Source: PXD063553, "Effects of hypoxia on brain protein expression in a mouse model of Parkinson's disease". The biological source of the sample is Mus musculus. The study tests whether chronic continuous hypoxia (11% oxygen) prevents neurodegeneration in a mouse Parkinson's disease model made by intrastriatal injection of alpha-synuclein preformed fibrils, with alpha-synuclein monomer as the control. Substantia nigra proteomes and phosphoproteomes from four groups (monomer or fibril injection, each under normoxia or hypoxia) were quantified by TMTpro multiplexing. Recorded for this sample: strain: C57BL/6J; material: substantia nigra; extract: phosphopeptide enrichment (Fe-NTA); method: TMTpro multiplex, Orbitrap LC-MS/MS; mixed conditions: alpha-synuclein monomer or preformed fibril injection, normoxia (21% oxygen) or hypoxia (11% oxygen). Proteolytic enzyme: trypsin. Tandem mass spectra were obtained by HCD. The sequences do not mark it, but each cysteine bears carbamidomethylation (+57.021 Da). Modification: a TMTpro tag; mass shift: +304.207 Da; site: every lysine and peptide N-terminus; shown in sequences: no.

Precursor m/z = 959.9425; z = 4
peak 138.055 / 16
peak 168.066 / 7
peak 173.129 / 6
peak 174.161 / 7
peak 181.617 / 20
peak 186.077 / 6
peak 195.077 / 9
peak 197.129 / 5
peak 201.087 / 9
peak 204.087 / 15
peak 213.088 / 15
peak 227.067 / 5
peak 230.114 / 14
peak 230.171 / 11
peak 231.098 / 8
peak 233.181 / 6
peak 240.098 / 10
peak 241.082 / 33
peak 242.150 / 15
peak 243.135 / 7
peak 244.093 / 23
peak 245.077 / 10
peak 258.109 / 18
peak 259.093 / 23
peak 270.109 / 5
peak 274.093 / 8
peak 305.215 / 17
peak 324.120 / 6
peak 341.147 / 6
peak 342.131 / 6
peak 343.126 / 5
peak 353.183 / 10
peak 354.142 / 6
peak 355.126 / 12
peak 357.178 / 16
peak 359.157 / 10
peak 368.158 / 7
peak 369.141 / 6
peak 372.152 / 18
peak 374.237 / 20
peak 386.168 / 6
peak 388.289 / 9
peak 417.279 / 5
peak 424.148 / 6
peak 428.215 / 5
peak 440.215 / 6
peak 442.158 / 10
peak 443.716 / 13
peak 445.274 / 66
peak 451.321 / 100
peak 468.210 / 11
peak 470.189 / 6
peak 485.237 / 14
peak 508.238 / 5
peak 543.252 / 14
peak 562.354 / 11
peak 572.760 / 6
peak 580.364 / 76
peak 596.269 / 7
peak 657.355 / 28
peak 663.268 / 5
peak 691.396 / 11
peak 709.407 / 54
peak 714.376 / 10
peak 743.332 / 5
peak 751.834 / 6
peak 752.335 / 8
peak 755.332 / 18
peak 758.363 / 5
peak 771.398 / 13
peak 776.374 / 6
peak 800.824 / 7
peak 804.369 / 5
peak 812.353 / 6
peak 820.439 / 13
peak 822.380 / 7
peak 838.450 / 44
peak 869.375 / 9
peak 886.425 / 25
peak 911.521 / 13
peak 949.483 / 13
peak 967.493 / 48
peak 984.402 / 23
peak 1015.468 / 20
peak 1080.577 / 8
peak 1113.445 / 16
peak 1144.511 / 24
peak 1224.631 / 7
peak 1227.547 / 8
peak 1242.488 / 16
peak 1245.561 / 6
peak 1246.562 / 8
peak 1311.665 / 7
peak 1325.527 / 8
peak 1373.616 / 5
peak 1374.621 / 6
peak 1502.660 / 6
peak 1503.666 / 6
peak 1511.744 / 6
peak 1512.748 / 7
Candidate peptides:
* S(ph)APDGGDEETQEQLQDQIAESGSIEEEEK | 99%
Mass error: +3.0 ppm
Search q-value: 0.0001
Source protein: WD repeat and FYVE domain-containing protein 3 (Wdfy3, Q6VNB8)
Organism: Mus musculus
Order taken from the database: S1-A2, P3-D4, T10-I18, A19-E20, G22-S23
Identified fragments: y1 (451.321) | y2 (580.364) | b2-H3PO4 (445.274) | y3 (709.407) | y5 (967.493) | y4 (838.450) | internal EE-H2O (241.082) | b4-H3PO4 (657.355) | b7-H3PO4 (886.425) | b9-H3PO4 (1144.511) | b7 (984.402) | internal EE (259.093) | internal QD (244.093) | b8-H3PO4 (1015.468) | b4 (755.332) | internal QDQ (372.152) | internal QE (258.109) | tag ion (305.215) | b9 (1242.488) | b8 (1113.445) | internal LQD (357.178) | internal PD (213.088) | internal QL (242.150) | internal QLQD (485.237) | b2 (543.252) | internal TQ (230.114) | y5-H2O (949.483) | b6-H3PO4 (771.398) | y4-H2O (820.439) | y2-H2O (562.354) | y3-H2O (691.396) | b5-H3PO4 (714.376) | internal QE-H2O (240.098) | internal PDGGD (442.158) | internal DE (245.077) | internal ETQ (359.157) | b6 (869.375) | internal AE (201.087) | internal ET (231.098) | b10-H3PO4 13C (1246.562) | b10-H2O (1325.527) | y6 (1080.577) | y8 (1224.631) | y9 (1311.665) | internal IE (243.135) | y11 13C (1512.748) | internal QEQ-H2O (368.158) | b10-H3PO4 (1245.561) | internal QEQ (386.168) | internal APDG (341.147) | b5 (812.353) | b12-H3PO4 13C (1503.666) | b11-H3PO4 13C (1374.621) | y11 (1511.744) | b12-H3PO4 (1502.660) | internal PDG (270.109) | b11-H3PO4 (1373.616) | internal DQIA (428.215) | internal DE-H2O (227.067)